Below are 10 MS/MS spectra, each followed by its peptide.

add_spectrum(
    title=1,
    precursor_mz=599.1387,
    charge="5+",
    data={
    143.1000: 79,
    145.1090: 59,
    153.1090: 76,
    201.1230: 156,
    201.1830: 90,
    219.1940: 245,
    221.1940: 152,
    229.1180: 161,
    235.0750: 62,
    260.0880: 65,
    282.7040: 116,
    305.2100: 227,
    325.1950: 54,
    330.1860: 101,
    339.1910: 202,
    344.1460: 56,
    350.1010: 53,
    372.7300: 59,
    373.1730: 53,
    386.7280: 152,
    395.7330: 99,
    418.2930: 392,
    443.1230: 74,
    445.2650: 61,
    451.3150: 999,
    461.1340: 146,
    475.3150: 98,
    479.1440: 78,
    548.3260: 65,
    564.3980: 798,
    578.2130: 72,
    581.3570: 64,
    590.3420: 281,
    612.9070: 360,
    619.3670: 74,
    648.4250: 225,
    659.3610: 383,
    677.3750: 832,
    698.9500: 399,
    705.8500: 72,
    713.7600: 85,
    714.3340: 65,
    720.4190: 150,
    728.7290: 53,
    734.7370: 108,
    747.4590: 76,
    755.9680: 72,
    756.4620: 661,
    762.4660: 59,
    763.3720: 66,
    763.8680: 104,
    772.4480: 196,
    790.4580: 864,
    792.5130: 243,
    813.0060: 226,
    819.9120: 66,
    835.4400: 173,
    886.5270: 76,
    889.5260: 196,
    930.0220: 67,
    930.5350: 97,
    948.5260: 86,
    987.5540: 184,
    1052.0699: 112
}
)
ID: [+304.2054]-IGDSLVEDSM[+15.9949]IDTAK[+304.2054]DLLK[+304.2054] (very high)
Explained intensity: 74%
From protein: Phosphoglycerate kinase (PTTT1_LOCUS21198, A0A8J9S5R0)
Neutral mass: 2990.657 Da
Labelled peaks:
  451.3150 y1
  790.4580 b5
  677.3750 b4
  564.3980 y2
  756.4620 y8 2+
  698.9500 y7 2+
  418.2930 b1
  659.3610 b4-H2O
  612.9070 y5 2+
  590.3420 b3
  792.5130 y4
  305.2100 cleaved tag
  813.0060 y9 2+
  648.4250 y6 2+
  889.5260 b6
  987.5540 y12 2+
  229.1180 VE internal
  201.1230 SL internal
  720.4190 DTAK[+304.2054] internal
  282.7040 y2 2+
  1052.0699 y13 2+
  734.7370 y14 3+
  475.3150 b2
  479.1440 EDSM[+15.9949] internal
  886.5270 y10 2+
  747.4590 y8-H2O 2+
  619.3670 AK[+304.2054]D internal
  260.0880 GDS internal
  235.0750 SM[+15.9949] internal
  762.4660 a5
  344.1460 VED internal
  350.1010 DSM[+15.9949] internal
  373.1730 GDSL internal

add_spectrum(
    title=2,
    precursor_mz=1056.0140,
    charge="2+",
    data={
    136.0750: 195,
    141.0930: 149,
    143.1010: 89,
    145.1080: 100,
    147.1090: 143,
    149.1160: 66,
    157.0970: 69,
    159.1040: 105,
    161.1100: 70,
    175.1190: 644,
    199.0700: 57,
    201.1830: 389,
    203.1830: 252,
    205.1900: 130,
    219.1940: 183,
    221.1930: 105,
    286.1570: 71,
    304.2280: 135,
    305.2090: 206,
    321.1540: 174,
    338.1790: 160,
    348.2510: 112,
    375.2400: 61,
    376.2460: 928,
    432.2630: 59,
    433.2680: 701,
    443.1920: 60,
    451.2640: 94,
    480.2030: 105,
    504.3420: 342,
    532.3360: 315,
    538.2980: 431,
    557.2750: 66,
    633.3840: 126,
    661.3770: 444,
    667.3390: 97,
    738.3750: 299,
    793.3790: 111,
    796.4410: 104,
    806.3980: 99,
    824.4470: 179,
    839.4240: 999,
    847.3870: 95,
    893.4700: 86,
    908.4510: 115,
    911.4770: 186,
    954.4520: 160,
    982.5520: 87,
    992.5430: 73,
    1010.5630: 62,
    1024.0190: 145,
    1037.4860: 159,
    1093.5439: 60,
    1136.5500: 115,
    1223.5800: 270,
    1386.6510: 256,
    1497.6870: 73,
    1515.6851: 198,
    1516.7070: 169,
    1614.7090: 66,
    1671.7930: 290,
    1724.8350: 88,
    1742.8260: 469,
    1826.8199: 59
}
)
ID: [+304.2054]-AGVEYSVM[+15.9949]DTAESLYR (very high)
Explained intensity: 66%
From protein: Oxidoreductase (PHATRDRAFT_17487, B7FPF9)
Neutral mass: 2110.013 Da
Labelled peaks:
  839.4240 y7
  376.2460 b1
  433.2680 b2
  175.1190 y1
  661.3770 b4
  538.2980 y4
  504.3420 a3
  532.3360 b3
  738.3750 y6
  1223.5800 y11-CH4SO
  1386.6510 y12-CH4SO
  305.2090 cleaved tag
  1515.6851 y13-CH4SO
  136.0750 imm. Y
  911.4770 b6
  824.4470 b5
  321.1540 y2-NH3
  954.4520 y8
  338.1790 y2
  1037.4860 y9-CH4SO
  1024.0190 parent-CH4SO 2+
  633.3840 a4
  1136.5500 y10-CH4SO
  348.2510 a1
  667.3390 y5
  451.2640 y3
  982.5520 a7
  893.4700 b6-H2O
  992.5430 b7-H2O
  157.0970 GV internal
  1010.5630 b7

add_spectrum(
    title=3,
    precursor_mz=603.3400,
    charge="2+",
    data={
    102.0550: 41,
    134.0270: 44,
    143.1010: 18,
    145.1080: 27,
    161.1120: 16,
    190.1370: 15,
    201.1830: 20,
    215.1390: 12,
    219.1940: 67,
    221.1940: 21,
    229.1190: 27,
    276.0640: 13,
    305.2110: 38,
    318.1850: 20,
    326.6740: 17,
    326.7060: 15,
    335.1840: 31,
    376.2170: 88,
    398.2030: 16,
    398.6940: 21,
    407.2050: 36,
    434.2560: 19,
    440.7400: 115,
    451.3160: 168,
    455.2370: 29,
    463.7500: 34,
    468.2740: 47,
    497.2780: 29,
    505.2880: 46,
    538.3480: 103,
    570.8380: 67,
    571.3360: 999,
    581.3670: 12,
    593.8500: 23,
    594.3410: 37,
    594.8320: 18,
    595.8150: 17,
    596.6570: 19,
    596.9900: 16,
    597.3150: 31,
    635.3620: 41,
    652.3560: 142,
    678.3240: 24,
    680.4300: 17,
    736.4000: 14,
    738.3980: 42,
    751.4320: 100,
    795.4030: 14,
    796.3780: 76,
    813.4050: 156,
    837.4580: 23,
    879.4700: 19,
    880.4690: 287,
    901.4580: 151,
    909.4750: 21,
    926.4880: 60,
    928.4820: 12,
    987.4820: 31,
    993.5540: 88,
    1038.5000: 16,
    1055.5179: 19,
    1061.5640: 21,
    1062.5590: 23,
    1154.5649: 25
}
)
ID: [+304.2054]-YIVM[+15.9949]FGR (high)
Explained intensity: 31%
From protein: Iron starvation induced protein (ISIP1, B7GA90)
Neutral mass: 1204.665 Da
Labelled peaks:
  571.3360 parent-CH4SO 2+
  468.2740 b1
  738.3980 y6
  305.2110 cleaved tag
  594.3410 parent-H2O 2+
  594.8320 parent-NH3 2+
  680.4300 b3
  581.3670 b2

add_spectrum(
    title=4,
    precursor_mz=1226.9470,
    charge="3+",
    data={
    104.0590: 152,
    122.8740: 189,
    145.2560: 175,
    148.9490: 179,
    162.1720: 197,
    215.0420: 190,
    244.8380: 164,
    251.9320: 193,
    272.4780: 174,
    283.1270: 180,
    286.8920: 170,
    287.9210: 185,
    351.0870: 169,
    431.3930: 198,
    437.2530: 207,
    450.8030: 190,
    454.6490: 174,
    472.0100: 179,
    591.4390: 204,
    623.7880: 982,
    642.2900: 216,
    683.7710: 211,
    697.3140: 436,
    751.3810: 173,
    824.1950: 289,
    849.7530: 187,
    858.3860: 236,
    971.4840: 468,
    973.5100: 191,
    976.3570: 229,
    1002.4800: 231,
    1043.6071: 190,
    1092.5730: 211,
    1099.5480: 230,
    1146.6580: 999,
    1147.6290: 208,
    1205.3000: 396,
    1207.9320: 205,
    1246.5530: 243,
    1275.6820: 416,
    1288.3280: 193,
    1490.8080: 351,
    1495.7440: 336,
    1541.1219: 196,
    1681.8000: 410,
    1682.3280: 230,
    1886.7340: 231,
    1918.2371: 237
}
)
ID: [+304.2054]-M[+15.9949]GSFDIQM[+15.9949]FLSYIQADGYEPLTVEAVVYR (high)
Explained intensity: 22%
From protein: Uncharacterized protein (PHATRDRAFT_54686, B7G2A6)
Neutral mass: 3677.819 Da
Labelled peaks:
  1146.6580 y10
  971.4840 b6
  1275.6820 y11
  1246.5530 b8
  858.3860 b5
  1099.5480 b7
  437.2530 y3

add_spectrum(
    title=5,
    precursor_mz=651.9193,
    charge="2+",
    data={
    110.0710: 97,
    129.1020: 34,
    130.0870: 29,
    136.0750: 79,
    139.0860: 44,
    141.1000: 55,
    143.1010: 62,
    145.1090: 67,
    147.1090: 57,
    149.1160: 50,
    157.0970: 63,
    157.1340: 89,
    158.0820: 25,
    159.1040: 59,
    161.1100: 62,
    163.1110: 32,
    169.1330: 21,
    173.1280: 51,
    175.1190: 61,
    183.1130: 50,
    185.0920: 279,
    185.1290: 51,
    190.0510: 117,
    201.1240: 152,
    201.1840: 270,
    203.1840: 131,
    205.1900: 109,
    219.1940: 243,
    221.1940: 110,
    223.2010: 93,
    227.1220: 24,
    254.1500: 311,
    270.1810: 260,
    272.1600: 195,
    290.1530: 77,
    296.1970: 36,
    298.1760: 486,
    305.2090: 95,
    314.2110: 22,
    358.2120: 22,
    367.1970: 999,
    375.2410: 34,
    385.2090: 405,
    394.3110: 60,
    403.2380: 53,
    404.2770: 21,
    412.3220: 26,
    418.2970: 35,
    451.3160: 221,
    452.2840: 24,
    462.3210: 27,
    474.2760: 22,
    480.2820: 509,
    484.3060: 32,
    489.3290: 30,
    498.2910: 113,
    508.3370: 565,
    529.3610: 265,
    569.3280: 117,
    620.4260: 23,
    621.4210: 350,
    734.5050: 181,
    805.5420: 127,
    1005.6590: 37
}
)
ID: [+42.0106]-AAISLAIIGK[+304.2054] (very high)
Explained intensity: 66%
From protein: Uncharacterized protein (PTTT1_LOCUS3780, A0A8J9TDJ5)
Neutral mass: 1301.824 Da
Labelled peaks:
  367.1970 b4-H2O
  508.3370 y2
  480.2820 b5-H2O
  298.1760 b3
  385.2090 b4
  621.4210 y3
  254.1500 AIS-H2O internal
  185.0920 b2
  270.1810 a3
  451.3160 y1
  272.1600 AIS internal
  734.5050 y4
  201.1240 IS internal
  805.5420 y5
  569.3280 b6
  498.2910 b5
  157.1340 AI-CO internal
  157.0970 a2
  173.1280 IS-CO internal
  185.1290 AI internal
  183.1130 IS-H2O internal
  1005.6590 y7

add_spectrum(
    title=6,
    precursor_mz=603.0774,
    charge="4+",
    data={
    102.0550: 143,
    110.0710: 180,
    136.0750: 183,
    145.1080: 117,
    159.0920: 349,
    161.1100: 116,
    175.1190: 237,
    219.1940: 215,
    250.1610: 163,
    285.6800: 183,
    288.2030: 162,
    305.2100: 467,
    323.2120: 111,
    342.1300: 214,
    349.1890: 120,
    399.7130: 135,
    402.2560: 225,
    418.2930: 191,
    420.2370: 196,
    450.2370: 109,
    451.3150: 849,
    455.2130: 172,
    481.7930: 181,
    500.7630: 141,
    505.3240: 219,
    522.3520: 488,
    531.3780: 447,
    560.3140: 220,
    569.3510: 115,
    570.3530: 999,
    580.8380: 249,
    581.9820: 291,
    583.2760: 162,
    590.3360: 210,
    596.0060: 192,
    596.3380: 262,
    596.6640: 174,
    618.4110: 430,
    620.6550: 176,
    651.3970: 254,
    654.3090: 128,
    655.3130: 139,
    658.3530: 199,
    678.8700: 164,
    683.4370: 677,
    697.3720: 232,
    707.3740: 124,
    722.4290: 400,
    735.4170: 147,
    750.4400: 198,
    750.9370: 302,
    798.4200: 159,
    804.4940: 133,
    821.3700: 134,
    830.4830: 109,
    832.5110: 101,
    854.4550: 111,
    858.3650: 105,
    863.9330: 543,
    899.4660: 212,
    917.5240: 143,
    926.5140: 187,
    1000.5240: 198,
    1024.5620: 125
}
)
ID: [+304.2054]-PPAIPDEIQAM[+15.9949]GFAEAK[+304.2054] (very high)
Explained intensity: 39%
From protein: Enoyl reductase (ER) domain-containing protein (PHATRDRAFT_30246, B7GA85)
Neutral mass: 2408.280 Da
Labelled peaks:
  570.3530 b3
  451.3150 y1
  683.4370 b4
  863.9330 y13 2+
  522.3520 y2
  305.2100 cleaved tag
  722.4290 y4
  651.3970 y3
  505.3240 y2-NH3
  342.1300 PDE internal
  926.5140 y6
  455.2130 IPDE internal
  102.0550 imm. E
  654.3090 PDEIQA internal
  1024.5620 b7

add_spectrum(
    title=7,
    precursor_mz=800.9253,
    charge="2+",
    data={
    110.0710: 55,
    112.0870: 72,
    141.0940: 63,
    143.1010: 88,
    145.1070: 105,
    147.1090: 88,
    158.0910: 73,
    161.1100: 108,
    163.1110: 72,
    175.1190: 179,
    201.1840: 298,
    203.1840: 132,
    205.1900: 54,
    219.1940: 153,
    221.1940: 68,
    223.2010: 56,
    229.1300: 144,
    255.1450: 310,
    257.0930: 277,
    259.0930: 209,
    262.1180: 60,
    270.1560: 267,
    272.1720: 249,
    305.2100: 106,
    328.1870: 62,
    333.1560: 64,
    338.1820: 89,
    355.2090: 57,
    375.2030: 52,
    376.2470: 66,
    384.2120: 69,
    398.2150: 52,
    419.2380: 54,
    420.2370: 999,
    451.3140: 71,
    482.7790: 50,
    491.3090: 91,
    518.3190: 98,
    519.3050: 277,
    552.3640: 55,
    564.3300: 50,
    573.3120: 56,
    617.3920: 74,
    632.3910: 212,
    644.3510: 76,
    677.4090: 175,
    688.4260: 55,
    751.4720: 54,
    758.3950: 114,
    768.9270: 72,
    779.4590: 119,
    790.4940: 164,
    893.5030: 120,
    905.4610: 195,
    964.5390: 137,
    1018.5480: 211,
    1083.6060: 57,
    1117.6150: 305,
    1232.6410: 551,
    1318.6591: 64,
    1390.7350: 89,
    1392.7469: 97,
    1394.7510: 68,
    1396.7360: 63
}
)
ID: [+304.2054]-DVLFNAFAM[+15.9949]PR (very high)
Explained intensity: 48%
From protein: Uncharacterized protein (PTTT1_LOCUS4942, A0A8J9T5N7)
Neutral mass: 1599.836 Da
Labelled peaks:
  420.2370 b1
  255.1450 y2-NH3
  1117.6150 y10-CH4SO
  519.3050 b2
  272.1720 y2
  632.3910 b3
  1018.5480 y9-CH4SO
  905.4610 y8-CH4SO
  175.1190 y1
  964.5390 b6
  893.5030 b5
  779.4590 b4
  758.3950 y7-CH4SO
  305.2100 cleaved tag
  491.3090 a2
  644.3510 y6-CH4SO
  158.0910 y1-NH3
  768.9270 parent-CH4SO 2+
  112.0870 imm. R-NH3
  333.1560 FNA internal
  355.2090 y3-CH4SO
  573.3120 y5-CH4SO
  375.2030 LFN internal

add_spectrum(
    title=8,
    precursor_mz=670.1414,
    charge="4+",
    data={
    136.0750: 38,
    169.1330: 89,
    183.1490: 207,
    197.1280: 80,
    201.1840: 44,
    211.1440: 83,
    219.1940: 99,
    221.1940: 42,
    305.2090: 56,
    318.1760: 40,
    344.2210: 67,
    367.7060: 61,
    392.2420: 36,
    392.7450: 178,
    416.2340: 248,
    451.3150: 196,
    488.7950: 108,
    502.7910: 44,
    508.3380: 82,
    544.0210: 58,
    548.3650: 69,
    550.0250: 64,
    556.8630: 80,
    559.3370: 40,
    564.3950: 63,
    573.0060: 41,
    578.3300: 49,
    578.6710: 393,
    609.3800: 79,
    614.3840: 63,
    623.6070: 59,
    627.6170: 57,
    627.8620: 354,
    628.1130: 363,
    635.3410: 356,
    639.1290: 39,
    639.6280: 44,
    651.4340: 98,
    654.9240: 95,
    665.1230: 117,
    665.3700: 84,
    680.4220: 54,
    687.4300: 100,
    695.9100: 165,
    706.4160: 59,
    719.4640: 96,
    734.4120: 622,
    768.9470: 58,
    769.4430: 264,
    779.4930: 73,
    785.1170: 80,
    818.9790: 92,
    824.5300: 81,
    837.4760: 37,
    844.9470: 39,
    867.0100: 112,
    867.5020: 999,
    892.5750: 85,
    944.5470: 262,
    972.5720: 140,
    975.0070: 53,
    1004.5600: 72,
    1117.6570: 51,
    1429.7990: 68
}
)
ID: [+304.2054]-SWGVPIPVFYDK[+304.2054]ATGK[+304.2054] (very high)
Explained intensity: 55%
From protein: isoleucine--tRNA ligase (PTTT1_LOCUS362, A0A8J9WZV3)
Neutral mass: 2676.536 Da
Labelled peaks:
  867.5020 y10 2+
  734.4120 b4
  578.6710 y10 3+
  635.3410 b3
  769.4430 y8 2+
  944.5470 b6
  183.1490 PI-CO internal
  451.3150 y1
  695.9100 y7 2+
  972.5720 y12 2+
  818.9790 y9 2+
  169.1330 VP-CO internal
  211.1440 PI internal
  508.3380 y2
  556.8630 y5 2+
  197.1280 VP internal
  609.3800 y3
  614.3840 y6 2+
  706.4160 a4
  305.2090 cleaved tag
  680.4220 y4
  136.0750 imm. Y
  392.2420 b1

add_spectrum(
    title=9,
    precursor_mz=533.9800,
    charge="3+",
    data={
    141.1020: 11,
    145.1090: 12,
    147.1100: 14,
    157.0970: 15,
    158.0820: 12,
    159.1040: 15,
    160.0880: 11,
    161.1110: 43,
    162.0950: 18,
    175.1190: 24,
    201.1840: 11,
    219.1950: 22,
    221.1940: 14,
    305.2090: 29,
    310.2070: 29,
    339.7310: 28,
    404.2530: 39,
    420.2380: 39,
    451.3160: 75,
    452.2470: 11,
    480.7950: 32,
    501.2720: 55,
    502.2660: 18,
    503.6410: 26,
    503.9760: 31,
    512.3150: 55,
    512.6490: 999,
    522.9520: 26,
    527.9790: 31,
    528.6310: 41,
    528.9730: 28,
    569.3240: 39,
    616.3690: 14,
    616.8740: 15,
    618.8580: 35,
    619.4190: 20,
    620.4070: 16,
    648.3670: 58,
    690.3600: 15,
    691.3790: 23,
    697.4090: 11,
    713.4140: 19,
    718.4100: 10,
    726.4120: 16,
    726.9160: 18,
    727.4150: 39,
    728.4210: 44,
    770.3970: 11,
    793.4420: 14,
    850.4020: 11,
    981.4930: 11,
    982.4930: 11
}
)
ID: [+304.2054]-M[+15.9949]IVEEAK[+304.2054]R (high)
Explained intensity: 51%
From protein: T-complex protein 1 subunit epsilon (PHATRDRAFT_21430, B7G2T8)
Neutral mass: 1598.918 Da
Labelled peaks:
  512.6490 parent-CH4SO 3+
  404.2530 y4 2+
  527.9790 parent-H2O 3+
  339.7310 y3 2+
  175.1190 y1
  713.4140 b7 2+
  793.4420 b4
  452.2470 b1

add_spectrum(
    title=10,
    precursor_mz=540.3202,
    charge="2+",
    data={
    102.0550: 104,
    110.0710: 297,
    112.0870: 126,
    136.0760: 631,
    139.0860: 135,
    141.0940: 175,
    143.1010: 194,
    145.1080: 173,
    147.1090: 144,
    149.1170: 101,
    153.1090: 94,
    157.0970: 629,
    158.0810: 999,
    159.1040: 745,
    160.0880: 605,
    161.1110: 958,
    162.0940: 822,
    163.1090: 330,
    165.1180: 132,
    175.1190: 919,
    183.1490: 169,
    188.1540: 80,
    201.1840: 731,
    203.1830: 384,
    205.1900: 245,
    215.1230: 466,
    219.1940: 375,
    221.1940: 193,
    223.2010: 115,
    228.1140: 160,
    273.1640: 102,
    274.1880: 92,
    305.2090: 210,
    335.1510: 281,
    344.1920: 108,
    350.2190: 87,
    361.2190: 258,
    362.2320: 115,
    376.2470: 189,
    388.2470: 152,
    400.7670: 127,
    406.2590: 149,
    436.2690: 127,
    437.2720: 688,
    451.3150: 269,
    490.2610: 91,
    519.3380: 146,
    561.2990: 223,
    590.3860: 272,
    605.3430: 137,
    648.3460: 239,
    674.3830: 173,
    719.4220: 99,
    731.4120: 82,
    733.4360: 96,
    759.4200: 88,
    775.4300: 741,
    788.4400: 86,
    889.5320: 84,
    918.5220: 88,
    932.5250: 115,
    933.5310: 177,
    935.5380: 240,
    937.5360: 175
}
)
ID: [+304.2054]-TLAESVR (high)
Explained intensity: 16%
From protein: SAP domain-containing protein (PHATRDRAFT_48676, B7G829)
Neutral mass: 1078.626 Da
Labelled peaks:
  175.1190 y1
  590.3860 b3
  361.2190 y3
  561.2990 y5
  674.3830 y6
  406.2590 b1
  519.3380 b2
  112.0870 imm. R-NH3
  344.1920 y3-NH3
  102.0550 imm. E
  719.4220 b4
  274.1880 y2
  490.2610 y4
  788.4400 b5-H2O

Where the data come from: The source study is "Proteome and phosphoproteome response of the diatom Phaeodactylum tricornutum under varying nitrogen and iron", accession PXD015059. Taxonomy: Phaeodactylum tricornutum. Digestion of the proteins employed trypsin. The spectra were recorded on LTQ Orbitrap Velos.